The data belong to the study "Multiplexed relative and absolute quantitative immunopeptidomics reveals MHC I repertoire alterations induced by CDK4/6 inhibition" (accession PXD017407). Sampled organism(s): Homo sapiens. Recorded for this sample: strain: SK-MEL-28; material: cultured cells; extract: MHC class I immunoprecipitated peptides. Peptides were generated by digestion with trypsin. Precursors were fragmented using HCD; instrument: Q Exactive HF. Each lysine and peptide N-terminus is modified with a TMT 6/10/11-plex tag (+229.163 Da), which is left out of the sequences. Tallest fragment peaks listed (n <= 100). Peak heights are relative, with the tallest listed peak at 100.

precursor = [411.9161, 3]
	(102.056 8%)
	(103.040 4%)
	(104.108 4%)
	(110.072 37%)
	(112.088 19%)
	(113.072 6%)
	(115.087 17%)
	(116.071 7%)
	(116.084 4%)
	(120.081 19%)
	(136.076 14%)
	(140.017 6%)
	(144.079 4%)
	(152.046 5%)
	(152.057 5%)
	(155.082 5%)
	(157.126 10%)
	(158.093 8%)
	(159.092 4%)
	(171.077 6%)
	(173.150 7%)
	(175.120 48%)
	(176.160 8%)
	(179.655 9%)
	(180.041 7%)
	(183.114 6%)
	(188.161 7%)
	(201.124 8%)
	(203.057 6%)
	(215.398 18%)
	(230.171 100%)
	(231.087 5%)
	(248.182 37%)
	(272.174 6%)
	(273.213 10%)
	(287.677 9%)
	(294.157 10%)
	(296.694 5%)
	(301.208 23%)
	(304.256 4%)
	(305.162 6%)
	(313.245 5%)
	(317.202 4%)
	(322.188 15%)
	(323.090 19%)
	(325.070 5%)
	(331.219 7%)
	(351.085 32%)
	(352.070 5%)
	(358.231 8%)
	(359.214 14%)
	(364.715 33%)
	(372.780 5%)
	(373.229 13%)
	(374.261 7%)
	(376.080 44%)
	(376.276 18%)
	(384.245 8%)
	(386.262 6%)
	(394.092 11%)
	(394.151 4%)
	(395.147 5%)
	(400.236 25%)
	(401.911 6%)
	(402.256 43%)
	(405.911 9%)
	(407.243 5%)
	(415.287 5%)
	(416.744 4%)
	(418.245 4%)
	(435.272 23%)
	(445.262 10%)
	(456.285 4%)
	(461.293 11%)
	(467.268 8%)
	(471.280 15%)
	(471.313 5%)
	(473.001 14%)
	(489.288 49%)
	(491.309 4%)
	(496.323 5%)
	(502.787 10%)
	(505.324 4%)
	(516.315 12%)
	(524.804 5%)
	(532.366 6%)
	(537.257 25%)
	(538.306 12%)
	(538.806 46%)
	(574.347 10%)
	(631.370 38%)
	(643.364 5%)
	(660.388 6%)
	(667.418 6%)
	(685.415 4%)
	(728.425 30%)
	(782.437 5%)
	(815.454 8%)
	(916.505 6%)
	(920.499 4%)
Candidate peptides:
1. ATSPGRLFR	0.99
Modifications: only the fixed ones
Elemental formula: C52[13C]4H93N16[15N]O14
Precursor error: +5.8 ppm
Matched intensity: 47%
Bonds covered: 7 of 8
Protein match: SUN domain-containing protein 2 (SUN2, Q9UH99)
Observed mass: 1232.726 Da
Cleavage: one end was not made by the enzyme
Residues the ladder does not order: P4-G5
What each peak is: [(175.12, "y1"), (322.19, "y2"), (435.27, "y3"), (373.23, "y6^2+"), (416.74, "y7^2+"), (467.27, "y8^2+"), (301.21, "b1"), (402.26, "b2"), (489.29, "b3"), (643.36, "b5"), (400.24, "b6^2+"), (158.09, "y1-17"), (305.16, "y2-17"), (418.25, "y3-17"), (574.35, "y4-17"), (287.68, "y4-17^2+"), (631.37, "y5-17"), (728.43, "y6-17"), (364.72, "y6-17^2+"), (815.45, "y7-17"), (916.51, "y8-17"), (384.25, "b2-18"), (471.28, "b3-18"), (782.44, "b6-17"), (273.21, "a1"), (374.26, "a2"), (461.29, "a3"), (405.91, "prec-18^3+"), (112.09, "imm(R-17)"), (120.08, "imm(F)"), (230.17, "cleaved tag")]